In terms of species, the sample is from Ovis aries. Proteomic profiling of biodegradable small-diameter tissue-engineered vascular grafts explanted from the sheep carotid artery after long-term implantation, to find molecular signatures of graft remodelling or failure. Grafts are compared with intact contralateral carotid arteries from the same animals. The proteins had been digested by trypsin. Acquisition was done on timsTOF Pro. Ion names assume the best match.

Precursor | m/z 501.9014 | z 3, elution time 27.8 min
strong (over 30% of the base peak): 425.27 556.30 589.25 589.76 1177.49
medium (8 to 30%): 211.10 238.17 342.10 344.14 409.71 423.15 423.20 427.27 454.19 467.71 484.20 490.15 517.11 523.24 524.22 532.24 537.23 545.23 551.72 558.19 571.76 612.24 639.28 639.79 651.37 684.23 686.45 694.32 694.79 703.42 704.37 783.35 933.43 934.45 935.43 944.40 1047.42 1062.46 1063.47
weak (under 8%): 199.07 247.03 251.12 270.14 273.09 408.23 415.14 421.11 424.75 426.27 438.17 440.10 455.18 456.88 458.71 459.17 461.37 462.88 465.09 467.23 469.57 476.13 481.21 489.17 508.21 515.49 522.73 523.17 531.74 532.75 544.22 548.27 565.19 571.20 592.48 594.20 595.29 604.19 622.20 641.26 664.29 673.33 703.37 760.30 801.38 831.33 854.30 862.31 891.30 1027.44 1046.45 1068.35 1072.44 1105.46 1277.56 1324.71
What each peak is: 556.30 y_4, 1177.49 y_9, 589.25 y_9++, 933.43 y_7, 1062.46 y_8, 531.74 y_8++, 270.14 y_4-NH3++, 459.17 int(VDED), 703.37 y_5, 522.73 y_8-H2O++, 408.23 y_3-NH3
Likeliest peptide: VQVDEDDFMHIR 99%
Mods: none | Monoisotopic mass: 1502.6824 Da | Mass error: -0.0 ppm | Intensity explained: 23% | Protein: Cystatin domain-containing protein (JEQ12_001867, A0A836D7V5)